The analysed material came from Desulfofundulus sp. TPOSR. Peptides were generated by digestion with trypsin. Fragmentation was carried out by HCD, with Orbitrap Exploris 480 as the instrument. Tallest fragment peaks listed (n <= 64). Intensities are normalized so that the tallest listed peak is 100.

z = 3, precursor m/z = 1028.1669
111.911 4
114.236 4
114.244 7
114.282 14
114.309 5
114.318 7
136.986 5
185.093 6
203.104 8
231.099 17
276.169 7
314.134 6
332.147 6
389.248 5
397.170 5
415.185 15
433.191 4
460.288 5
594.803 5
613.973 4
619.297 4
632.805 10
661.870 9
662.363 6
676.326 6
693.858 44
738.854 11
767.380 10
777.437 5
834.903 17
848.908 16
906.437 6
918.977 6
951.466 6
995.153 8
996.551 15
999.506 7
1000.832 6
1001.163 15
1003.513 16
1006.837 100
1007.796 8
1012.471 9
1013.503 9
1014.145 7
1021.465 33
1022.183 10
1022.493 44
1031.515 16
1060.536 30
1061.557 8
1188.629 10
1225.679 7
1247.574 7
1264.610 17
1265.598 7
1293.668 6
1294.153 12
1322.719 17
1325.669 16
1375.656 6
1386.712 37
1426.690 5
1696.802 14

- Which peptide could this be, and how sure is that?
  TETTPYGRDPEKTGYPTQGPEM[Oxidation]VAAITR [0.99]

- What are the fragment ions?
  {"y2": 276.17, "y3": 389.25, "y4": 460.29, "y7": 777.44, "y9": 1003.51, "y10": 1060.54, "y11": 1188.63, "y11++": 594.80, "y13": 1386.71, "y13++": 693.86, "y19++": 1031.52, "y24++": 1325.67, "y26++": 1426.69, "y26+++": 951.47, "b2": 231.10, "b3": 332.15, "b4": 433.19, "b8": 906.44, "b9": 1021.47, "b11": 1247.57, "b12": 1375.66, "b13++": 738.85, "b14++": 767.38, "b15": 1696.80, "b15++": 848.91, "y10-CH4SO": 996.55, "y13-CH4SO": 1322.72, "b3-H2O": 314.13, "b4-H2O": 415.19, "a2": 203.10, "p-CH4SO+++": 1006.84, "p-H2O+++": 1022.18, "p-NH3+++": 1022.49}